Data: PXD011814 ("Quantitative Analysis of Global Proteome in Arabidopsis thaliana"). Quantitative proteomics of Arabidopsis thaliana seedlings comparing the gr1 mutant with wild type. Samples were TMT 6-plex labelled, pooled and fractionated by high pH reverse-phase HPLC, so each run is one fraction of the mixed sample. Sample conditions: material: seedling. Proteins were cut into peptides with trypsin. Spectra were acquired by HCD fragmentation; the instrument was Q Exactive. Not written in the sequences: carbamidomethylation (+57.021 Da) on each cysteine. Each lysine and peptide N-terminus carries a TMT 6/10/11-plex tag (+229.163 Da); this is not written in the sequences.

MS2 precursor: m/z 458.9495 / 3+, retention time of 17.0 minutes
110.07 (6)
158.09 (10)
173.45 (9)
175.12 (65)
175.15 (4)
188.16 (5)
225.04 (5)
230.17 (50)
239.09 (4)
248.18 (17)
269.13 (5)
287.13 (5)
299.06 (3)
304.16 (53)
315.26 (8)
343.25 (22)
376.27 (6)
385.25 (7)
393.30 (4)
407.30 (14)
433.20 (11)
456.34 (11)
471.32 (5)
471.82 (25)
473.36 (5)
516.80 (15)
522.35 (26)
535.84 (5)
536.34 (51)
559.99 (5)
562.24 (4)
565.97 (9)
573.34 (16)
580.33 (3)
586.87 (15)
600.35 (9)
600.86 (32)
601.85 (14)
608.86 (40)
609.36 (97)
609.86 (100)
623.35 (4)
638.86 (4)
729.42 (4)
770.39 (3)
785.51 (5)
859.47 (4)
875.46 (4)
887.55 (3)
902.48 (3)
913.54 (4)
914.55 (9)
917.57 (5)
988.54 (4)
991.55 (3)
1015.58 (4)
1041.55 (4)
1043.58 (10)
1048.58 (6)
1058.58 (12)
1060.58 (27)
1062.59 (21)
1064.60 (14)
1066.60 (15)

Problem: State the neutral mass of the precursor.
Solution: (m/z − 1.00728) × 3 = 1373.827 Da.

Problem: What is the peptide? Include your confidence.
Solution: LIKEEER
Reliability: firm, 98%

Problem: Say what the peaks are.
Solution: {"158.09": "y1-NH3", "175.12": "y1", "230.17": "cleaved tag", "287.13": "y2-NH3", "304.16": "y2", "315.26": "a1", "343.25": "b1", "407.30": "b3²⁺", "433.20": "y3", "456.34": "b2", "471.82": "b4²⁺", "516.80": "y6²⁺", "536.34": "b5²⁺", "562.24": "y4", "600.86": "b6²⁺", "902.48": "y5-NH3"}

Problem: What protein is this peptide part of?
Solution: ABC transporter C family member 4 (ABCC4, Q7DM58), residues 928 to 934 (other genes whose proteins hold it: 9).

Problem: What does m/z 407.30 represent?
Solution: m/z 407.30 = b3²⁺; the first 3 residues (LIK), charge 2+.